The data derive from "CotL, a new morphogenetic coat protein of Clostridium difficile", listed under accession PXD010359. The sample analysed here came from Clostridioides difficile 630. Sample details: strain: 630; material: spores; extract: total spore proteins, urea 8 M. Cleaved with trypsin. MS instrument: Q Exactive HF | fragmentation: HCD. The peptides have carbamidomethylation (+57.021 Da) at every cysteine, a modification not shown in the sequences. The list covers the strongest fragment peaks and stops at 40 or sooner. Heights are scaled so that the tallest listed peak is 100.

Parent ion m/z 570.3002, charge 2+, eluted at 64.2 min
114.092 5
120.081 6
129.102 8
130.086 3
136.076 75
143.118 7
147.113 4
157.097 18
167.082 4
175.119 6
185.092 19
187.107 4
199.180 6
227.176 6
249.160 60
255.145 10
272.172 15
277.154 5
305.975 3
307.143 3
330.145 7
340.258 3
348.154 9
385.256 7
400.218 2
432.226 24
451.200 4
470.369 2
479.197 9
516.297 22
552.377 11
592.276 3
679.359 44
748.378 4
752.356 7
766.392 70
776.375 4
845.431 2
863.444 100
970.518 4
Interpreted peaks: 175.119 [y1+ +R]; 272.172 [y2+ +P]; 385.256 [y3+ +I]; 516.297 [y4+ +M]; 679.359 [y5+ +Y]; 766.392 [y6+ +S]; 863.444 [y7+ +P]; 432.226 [y7++]; 277.154 [b2+ +YI]; 255.145 [y2-NH3+]; 748.378 [y6-H2O+]; 845.431 [y7-H2O+]; 249.160 [a2+]; 157.097 [int PS-CO]; 167.082 [int PS-H2O]; 185.092 [int PS]; 330.145 [int PSY-H2O]; 348.154 [int PSY]; 479.197 [int PSYM]; 592.276 [int PSYMI]; 136.076 [imm. Y]
Best hit: YIPSYMIPR (firm, 99%)
Modifications: none; Elemental formula: C54H82N12O13S; Theoretical neutral mass: 1138.5845 Da; Precursor error: +1.2 ppm; Share of listed intensity explained: 85%; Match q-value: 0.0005; Protein match: D-alanine--D-alanyl carrier protein ligase (dltA, Q183T6); Residues: 471-479; Species: Clostridioides difficile; Measured neutral mass: 1138.586 Da; Residues the ladder does not order: Y1-I2